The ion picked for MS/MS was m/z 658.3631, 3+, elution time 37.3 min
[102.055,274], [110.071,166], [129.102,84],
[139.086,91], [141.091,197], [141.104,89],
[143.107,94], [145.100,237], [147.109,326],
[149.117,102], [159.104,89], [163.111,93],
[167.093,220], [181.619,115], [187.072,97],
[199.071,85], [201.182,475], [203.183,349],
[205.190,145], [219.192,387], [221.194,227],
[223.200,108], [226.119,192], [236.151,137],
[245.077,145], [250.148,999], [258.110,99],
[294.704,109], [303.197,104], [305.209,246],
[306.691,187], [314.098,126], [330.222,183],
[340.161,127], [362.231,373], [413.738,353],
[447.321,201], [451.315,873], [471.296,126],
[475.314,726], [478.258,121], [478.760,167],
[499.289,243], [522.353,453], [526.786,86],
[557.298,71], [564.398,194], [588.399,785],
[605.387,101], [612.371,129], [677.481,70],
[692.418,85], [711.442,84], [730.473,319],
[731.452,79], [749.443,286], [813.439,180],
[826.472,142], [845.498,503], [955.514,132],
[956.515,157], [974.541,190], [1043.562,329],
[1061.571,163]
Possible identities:
- [+304.2054]-GILAADESVGSM[+15.9949]AK[+304.2054], 99%
PTMs: an iTRAQ 8-plex tag on the N-terminus, oxidation on M12 and an iTRAQ 8-plex tag on K14
Theoretical neutral mass: 1972.0761 Da
Intensity explained: 42%
Bonds covered: 10 of 13
From protein: Fructose-bisphosphate aldolase (ALDOC, A0A452DZ70)
Position in protein: 158-171
Organism: Capra hircus
Explained peaks:
Imm-E	102.055
intact tag	305.209
b1	362.231
a2	447.321
y1	451.315
b2	475.314
y2	522.353
b3	588.399
y3-CH4SO	605.387
y4-CH4SO	692.418
b5	730.473
y5-CH4SO	749.443
y5	813.439
b6	845.498
b7	974.541
b8-H2O	1043.562
b8	1061.571

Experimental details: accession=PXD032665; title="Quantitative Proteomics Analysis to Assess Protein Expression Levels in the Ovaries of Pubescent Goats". Biological source: Capra hircus. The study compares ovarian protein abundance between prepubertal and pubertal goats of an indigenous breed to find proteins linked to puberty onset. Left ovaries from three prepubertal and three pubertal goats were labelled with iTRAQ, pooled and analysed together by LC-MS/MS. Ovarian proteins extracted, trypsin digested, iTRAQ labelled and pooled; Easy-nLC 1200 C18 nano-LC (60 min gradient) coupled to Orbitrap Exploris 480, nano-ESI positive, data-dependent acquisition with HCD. Cleaved with trypsin.